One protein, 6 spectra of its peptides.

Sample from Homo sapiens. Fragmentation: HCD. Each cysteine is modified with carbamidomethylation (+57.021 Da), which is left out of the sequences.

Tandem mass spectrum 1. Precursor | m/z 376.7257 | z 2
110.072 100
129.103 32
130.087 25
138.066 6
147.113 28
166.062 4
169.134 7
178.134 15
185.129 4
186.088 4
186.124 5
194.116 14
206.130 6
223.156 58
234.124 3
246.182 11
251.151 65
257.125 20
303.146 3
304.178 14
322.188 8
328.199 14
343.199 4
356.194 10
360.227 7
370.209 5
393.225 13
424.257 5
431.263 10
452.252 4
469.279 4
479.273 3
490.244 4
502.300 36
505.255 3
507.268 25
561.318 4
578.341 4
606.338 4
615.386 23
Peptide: HLAANVK, probability 99%
Fragment ions: 147.113 [y_1], 246.182 [y_2], 360.227 [y_3], 431.263 [y_4], 502.300 [y_5], 615.386 [y_6], 251.151 [b_2], 322.188 [b_3], 393.225 [b_4], 507.268 [b_5], 606.338 [b_6], 129.103 [y_1-H2O], 130.087 [y_1-NH3], 343.199 [y_3-NH3], 304.178 [b_3-H2O], 490.244 [b_5-NH3], 223.156 [a_2], 479.273 [a_5], 578.341 [a_6], 185.129 [int(LA)], 186.088 [int(AN)], 257.125 [int(AAN)], 356.194 [int(AANV)], 370.209 [int(LAAN)], 110.072 [immonium H]

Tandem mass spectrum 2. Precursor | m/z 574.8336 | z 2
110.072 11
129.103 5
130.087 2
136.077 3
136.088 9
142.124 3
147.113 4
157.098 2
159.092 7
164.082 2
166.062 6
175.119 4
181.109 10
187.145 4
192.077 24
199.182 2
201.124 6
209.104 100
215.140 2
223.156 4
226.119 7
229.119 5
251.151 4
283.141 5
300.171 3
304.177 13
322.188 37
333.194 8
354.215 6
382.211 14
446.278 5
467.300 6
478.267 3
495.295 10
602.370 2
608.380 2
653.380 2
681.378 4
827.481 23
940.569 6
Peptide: AHLPQGVIWK, probability 99%
Fragment ions: 147.113 [y_1], 333.194 [y_2], 446.278 [y_3], 602.370 [y_5], 827.481 [y_7], 940.569 [y_8], 209.104 [b_2], 322.188 [b_3], 129.103 [y_1-H2O], 130.087 [y_1-NH3], 304.177 [b_3-H2O], 181.109 [a_2], 157.098 [int(GV)], 223.156 [int(HL-CO)], 226.119 [int(PQ)], 251.151 [int(HL)], 283.141 [int(PQG)], 300.171 [int(IW)], 382.211 [int(PQGV)], 495.295 [int(PQGVI)], 681.378 [int(PQGVIW)], 110.072 [immonium H], 159.092 [immonium W]

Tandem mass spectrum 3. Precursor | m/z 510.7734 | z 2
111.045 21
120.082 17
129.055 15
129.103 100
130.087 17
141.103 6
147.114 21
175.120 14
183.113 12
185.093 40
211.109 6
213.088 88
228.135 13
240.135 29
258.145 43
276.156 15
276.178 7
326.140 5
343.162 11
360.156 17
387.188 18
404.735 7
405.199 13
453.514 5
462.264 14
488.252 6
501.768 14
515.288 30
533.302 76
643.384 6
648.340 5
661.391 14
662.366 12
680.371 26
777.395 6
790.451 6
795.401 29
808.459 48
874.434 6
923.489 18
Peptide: PDFKKEEK, probability 99%
Fragment ions: 147.114 [y_1], 276.156 [y_2], 405.199 [y_3], 661.391 [y_5], 808.459 [y_6], 404.735 [y_6++], 923.489 [y_7], 213.088 [b_2], 360.156 [b_3], 488.252 [b_4], 874.434 [b_7], 129.103 [y_1-H2O], 130.087 [y_1-NH3], 258.145 [y_2-H2O], 387.188 [y_3-H2O], 515.288 [y_4-H2O], 643.384 [y_5-H2O], 790.451 [y_6-H2O], 185.093 [a_2], 501.768 [prec-H2O++], 120.082 [immonium F]

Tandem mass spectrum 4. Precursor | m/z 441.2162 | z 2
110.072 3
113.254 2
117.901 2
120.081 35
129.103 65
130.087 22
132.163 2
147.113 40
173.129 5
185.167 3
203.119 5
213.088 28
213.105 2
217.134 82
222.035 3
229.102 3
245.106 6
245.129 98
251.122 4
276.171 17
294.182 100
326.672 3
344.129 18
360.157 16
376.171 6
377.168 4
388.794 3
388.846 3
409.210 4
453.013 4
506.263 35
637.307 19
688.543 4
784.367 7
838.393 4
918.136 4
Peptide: PFMPDFK, probability 99%
Fragment ions: 147.113 [y_1], 294.182 [y_2], 409.210 [y_3], 506.263 [y_4], 637.307 [y_5], 784.367 [y_6], 245.129 [b_2], 376.171 [b_3], 129.103 [y_1-H2O], 130.087 [y_1-NH3], 276.171 [y_2-H2O], 217.134 [a_2], 213.088 [int(PD)], 229.102 [int(MP)], 344.129 [int(MPD)], 360.157 [int(PDF)], 120.081 [immonium F]

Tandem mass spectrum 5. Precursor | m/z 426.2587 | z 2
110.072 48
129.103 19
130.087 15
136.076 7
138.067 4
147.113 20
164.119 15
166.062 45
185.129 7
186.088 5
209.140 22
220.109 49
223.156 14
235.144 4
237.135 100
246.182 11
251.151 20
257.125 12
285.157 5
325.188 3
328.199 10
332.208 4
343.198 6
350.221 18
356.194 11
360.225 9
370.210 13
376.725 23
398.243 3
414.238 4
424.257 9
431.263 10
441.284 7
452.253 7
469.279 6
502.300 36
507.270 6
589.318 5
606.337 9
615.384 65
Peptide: VHLAANVK, probability 99%
Fragment ions: 147.113 [y_1], 246.182 [y_2], 360.225 [y_3], 431.263 [y_4], 502.300 [y_5], 615.384 [y_6], 376.725 [y_7++], 237.135 [b_2], 350.221 [b_3], 606.337 [b_6], 129.103 [y_1-H2O], 130.087 [y_1-NH3], 343.198 [y_3-NH3], 414.238 [y_4-NH3], 332.208 [b_3-H2O], 209.140 [a_2], 185.129 [int(LA)], 186.088 [int(AN)], 223.156 [int(HL-CO)], 251.151 [int(HL)], 257.125 [int(AAN)], 285.157 [int(ANV)], 356.194 [int(AANV)], 370.210 [int(LAAN)], 110.072 [immonium H]

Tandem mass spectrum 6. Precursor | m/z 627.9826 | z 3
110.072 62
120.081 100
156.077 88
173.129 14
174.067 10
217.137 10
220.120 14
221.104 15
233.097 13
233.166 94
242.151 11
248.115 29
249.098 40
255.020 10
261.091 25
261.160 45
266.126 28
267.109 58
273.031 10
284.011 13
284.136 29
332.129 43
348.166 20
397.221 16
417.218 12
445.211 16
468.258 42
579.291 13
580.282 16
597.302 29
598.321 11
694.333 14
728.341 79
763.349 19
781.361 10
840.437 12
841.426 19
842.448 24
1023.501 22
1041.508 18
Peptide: LFVTHGGQNSIMEAIQH, probability 99%
Fragment ions: 156.077 [y_1], 284.136 [y_2], 397.221 [y_3], 468.258 [y_4], 597.302 [y_5], 728.341 [y_6], 841.426 [y_7], 261.160 [b_2], 840.437 [b_8], 1041.508 [b_10], 266.126 [y_2-H2O], 267.109 [y_2-NH3], 579.291 [y_5-H2O], 1023.501 [b_10-H2O], 233.166 [a_2], 233.097 [int(ME-CO)], 242.151 [int(IQ)], 261.091 [int(ME)], 332.129 [int(MEA)], 445.211 [int(IMEA)], 110.072 [immonium H], 120.081 [immonium F]

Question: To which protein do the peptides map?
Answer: UDP-glucuronosyltransferase 3A2 (UGT3A2, Q3SY77).

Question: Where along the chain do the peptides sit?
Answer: PFMPDFK (62-68), PDFKKEEK (65-72), AHLPQGVIWK (321-330), VHLAANVK (340-347), HLAANVK (341-347), LFVTHGGQNSIMEAIQH (365-381).

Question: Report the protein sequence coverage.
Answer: That is 46 of 523 residues, so 9%.